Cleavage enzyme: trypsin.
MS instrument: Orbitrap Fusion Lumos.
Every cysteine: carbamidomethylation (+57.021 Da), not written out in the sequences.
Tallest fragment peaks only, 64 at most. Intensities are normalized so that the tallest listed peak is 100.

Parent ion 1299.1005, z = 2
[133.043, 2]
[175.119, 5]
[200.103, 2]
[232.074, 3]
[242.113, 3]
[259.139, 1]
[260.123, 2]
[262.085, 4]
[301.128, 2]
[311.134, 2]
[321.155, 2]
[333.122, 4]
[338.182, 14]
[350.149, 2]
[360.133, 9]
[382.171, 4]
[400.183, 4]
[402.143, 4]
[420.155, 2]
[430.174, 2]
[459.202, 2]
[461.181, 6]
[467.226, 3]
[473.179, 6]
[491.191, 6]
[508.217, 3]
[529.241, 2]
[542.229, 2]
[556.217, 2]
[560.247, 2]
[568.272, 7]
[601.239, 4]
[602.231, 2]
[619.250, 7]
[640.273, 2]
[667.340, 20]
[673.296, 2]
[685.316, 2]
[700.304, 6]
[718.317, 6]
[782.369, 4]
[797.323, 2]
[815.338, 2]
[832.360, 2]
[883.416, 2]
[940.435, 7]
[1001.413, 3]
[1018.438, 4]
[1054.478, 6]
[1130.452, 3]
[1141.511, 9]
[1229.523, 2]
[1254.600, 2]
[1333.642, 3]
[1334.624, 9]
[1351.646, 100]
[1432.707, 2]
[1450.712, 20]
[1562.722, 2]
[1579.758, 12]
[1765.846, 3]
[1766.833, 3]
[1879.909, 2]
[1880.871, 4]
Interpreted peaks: 175.119 -> y1, 338.182 -> y2, 467.226 -> y3, 568.272 -> y4, 667.340 -> y5, 782.369 -> y6, 883.416 -> y7, 940.435 -> y8, 1054.478 -> y9, 1141.511 -> y10, 1254.600 -> y11, 1351.646 -> y12, 1450.712 -> y13, 1579.758 -> y14, 1765.846 -> y15, 260.123 -> b3, 420.155 -> b4, 491.191 -> b5, 619.250 -> b6, 718.317 -> b7, 832.360 -> b8, 1018.438 -> b9, 321.155 -> y2-NH3, 1333.642 -> y12-H2O, 1334.624 -> y12-NH3, 1432.707 -> y13-H2O, 1562.722 -> y14-NH3, 242.113 -> b3-H2O, 402.143 -> b4-H2O, 473.179 -> b5-H2O, 601.239 -> b6-H2O, 700.304 -> b7-H2O, 815.338 -> b8-NH3, 1001.413 -> b9-NH3, 1130.452 -> b10-NH3, 1229.523 -> b11-NH3, 200.103 -> int. AQ, 232.074 -> int. CA, 262.085 -> int. TC, 301.128 -> int. NW, 333.122 -> int. ATC, 360.133 -> int. CAQ, 430.174 -> int. NWE, 459.202 -> int. CAQV, 461.181 -> int. TCAQ, 529.241 -> int. VNWE, 133.043 -> imm C(cam)
Ranked matches: {"SATCAQVNWEVPLSNGTDVTEYR": "99%"}
Modified residues: only the fixed ones; Calculated mass: 2596.1864 Da; Backbone bonds with an ion: 20 of 22; Residues whose order the peaks leave open: S1-T3